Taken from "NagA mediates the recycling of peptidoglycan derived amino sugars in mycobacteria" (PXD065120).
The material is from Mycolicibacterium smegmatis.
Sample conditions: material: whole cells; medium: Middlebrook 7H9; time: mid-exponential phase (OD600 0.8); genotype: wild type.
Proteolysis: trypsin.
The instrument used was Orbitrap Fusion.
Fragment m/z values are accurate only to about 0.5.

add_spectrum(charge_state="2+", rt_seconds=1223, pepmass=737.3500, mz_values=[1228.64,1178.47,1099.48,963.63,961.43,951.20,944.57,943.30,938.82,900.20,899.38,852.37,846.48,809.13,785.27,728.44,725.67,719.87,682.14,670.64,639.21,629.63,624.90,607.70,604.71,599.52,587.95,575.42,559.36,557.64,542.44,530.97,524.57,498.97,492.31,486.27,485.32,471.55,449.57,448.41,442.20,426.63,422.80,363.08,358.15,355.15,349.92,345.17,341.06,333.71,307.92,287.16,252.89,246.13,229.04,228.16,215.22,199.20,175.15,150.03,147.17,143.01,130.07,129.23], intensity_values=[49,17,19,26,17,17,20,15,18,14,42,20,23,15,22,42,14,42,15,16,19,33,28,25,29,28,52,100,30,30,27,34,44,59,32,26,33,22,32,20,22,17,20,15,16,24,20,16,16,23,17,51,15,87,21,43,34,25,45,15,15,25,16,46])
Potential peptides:
- VQERDGVDAEEAR (0.99)
PTMs: none; Precursor error: -0.1 ppm; Precursor neutral mass: 1472.685 Da; Order taken from the database: V1-Q2, G6-D8, A9-E10
Interpreted peaks: 175.15 y1, 228.16 b2, 246.13 y2, 358.15 y3-NH3, 485.32 a4, 559.36 y10²⁺, 575.42 y5, 728.44 prec-H2O²⁺, 846.48 y8, 899.38 b8, 900.20 b8+i, 961.43 y9, 1099.48 b10, 1228.64 b11